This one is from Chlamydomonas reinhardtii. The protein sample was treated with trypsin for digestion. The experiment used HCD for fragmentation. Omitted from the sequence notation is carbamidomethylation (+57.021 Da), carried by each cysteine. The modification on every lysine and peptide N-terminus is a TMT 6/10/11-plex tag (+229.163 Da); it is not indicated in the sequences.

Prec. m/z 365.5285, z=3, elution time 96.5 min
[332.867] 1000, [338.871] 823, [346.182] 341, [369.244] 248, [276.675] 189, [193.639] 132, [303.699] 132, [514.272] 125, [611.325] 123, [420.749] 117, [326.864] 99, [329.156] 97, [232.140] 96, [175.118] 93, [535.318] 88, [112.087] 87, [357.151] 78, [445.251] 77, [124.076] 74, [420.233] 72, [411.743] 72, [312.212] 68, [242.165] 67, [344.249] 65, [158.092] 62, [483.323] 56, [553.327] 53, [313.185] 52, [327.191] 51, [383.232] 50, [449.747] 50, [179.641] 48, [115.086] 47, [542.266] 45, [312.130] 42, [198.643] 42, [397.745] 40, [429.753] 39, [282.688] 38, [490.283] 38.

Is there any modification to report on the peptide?
Reportable modification: yes; phosphorylation on S3.

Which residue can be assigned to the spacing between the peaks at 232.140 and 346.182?
The gap comes to 114.042. The residue that fits is asparagine (N), residue mass 114.043.

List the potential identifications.
1. RPS[+79.9663]VNGR (prob. 0.99)

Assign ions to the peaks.
  112.087 imm(R-NH3)
  158.092 y1-NH3
  175.118 y1
  193.639 b1^2+
  232.140 y2
  242.165 b2^2+
  276.675 b3-H3PO4^2+
  329.156 y3-NH3
  332.867 precursor-H3PO4^3+
  346.182 y3
  383.232 b5-H3PO4^2+
  411.743 b6-H3PO4^2+
  445.251 y4
  483.323 b2
  514.272 y5-H3PO4
  611.325 y6-H3PO4

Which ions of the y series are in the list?
y1, y2, y3 and y4.